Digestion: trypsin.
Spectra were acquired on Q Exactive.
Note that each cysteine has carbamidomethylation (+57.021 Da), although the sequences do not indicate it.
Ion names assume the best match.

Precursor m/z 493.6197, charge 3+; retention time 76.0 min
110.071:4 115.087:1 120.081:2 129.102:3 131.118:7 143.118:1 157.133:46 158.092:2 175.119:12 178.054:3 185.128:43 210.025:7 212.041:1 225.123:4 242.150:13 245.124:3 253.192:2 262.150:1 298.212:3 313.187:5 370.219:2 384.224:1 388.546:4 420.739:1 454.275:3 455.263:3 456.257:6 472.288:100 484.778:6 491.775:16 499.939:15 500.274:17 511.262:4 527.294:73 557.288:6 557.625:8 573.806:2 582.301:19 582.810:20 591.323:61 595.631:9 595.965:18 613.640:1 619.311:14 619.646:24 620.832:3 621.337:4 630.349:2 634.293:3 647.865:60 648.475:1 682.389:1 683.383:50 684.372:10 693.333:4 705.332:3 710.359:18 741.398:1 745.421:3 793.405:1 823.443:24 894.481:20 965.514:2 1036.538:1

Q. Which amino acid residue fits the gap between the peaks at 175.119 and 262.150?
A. The residue matching the gap of 87.031 is serine (S), residue mass 87.032.

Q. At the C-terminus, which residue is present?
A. Arginine [R].

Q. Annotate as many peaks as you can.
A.
mz,ion
175.119,y1+
262.150,y2+
472.288,y4+
684.372,y6+
420.739,y7++
456.257,y8++
491.775,y9++
527.294,y10++
591.323,y11++
647.865,y12++
683.383,y13++
185.128,b2+
298.212,b3+
158.092,y1-NH3+
245.124,y2-NH3+
454.275,y4-H2O+
455.263,y4-NH3+
823.443,y7-NH3+
894.481,y8-NH3+
965.514,y9-NH3+
582.810,y11-NH3++
157.133,a2+
242.150,int LQ
313.187,int ALQ
370.219,int AAAR
384.224,int ALQA

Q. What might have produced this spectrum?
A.
#1 LALQAAARPDPLSR (0.99)